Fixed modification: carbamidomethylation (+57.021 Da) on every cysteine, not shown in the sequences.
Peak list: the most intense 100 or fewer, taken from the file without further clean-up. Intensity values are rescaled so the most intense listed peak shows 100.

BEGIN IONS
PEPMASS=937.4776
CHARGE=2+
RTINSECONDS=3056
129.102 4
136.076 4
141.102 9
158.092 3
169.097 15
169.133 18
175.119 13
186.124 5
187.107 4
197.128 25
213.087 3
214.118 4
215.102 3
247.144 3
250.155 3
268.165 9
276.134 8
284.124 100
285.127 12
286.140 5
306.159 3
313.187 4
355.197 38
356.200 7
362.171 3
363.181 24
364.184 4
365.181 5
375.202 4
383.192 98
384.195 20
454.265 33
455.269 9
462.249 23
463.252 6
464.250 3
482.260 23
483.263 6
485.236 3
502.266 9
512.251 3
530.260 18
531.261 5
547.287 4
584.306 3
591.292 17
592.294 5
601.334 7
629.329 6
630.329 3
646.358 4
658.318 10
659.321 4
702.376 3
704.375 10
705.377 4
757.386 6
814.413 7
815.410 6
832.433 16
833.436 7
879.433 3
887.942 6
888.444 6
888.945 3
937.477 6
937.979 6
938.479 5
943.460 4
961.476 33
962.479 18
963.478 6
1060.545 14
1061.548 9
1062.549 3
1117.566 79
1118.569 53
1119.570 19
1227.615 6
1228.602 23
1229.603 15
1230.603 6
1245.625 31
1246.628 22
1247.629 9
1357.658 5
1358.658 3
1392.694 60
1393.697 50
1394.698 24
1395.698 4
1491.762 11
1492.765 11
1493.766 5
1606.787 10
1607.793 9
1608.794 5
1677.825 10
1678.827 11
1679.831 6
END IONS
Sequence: VPADVFQGVEQIEVGMR (confident, 99%)
Modifications: none | Formula: C82H132N22O26S | Mass error: +0.1 ppm | Intensity explained: 95% | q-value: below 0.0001 | Order not fixed by the main ion series: none
Peak identities: y1 = 175.119, y2 = 306.159, y3 = 363.181, y4 = 462.249, y5 = 591.292, y6 = 704.375, y7 = 832.433, y8 = 961.476, y9 = 1060.545, y10 = 1117.566, y11 = 1245.625, y12 = 1392.694, y13 = 1491.762, y14 = 1606.787, y15 = 1677.825, y16²⁺ = 887.942, b2 = 197.128, b3 = 268.165, b4 = 383.192, b5 = 482.260, b6 = 629.329, b7 = 757.386, b8 = 814.413, y1-NH3 = 158.092, y8-H2O = 943.460, y11-H2O = 1227.615, y11-NH3 = 1228.602, y16-NH3²⁺ = 879.433, b3-H2O = 250.155, b4-H2O = 365.181, a2 = 169.133, a4 = 355.197, a5 = 454.265, a6 = 601.334, precursor²⁺ = 937.477, int PA-CO = 141.102, int PA = 169.097, int DV-CO = 187.107, int DV = 215.102, int VF = 247.144, int FQ = 276.134, int PAD = 284.124, int ADV = 286.140, int DVF = 362.171, int VFQ = 375.202, int PADVF = 530.260, int PADVFQ = 658.318, int PAD 13C = 285.127, a4 13C = 356.200, y3 13C = 364.184, b4 13C = 384.195, a5 13C = 455.269, y4 13C = 463.252, b5 13C = 483.263, int PADVF 13C = 531.261, y5 13C = 592.294, b6 13C = 630.329, int PADVFQ 13C = 659.321, y6 13C = 705.377, b8 13C = 815.410, y7 13C = 833.436, y16²⁺ 13C = 888.444, y16²⁺ 13C2 = 888.945, precursor²⁺ 13C = 937.979, precursor²⁺ 13C2 = 938.479, y8 13C = 962.479, y8 13C2 = 963.478, y9 13C = 1061.548, y9 13C2 = 1062.549, y10 13C = 1118.569, y10 13C2 = 1119.570, y11-NH3 13C = 1229.603, y11-NH3 13C2 = 1230.603, y11 13C = 1246.628, y11 13C2 = 1247.629, y12 13C = 1393.697, y12 13C2 = 1394.698, y12 13C3 = 1395.698, y13 13C = 1492.765, y13 13C2 = 1493.766, y14 13C = 1607.793, y14 13C2 = 1608.794, y15 13C = 1678.827, y15 13C2 = 1679.831

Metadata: Material from Aliivibrio salmonicida LFI1238 was analysed. Sample conditions: strain: LFI1238; medium: minimal medium with 1% beta-chitin as sole carbon source; time: mid-exponential phase. Enzyme used for proteolysis: trypsin. Spectra were acquired by HCD fragmentation; the instrument was Q Exactive.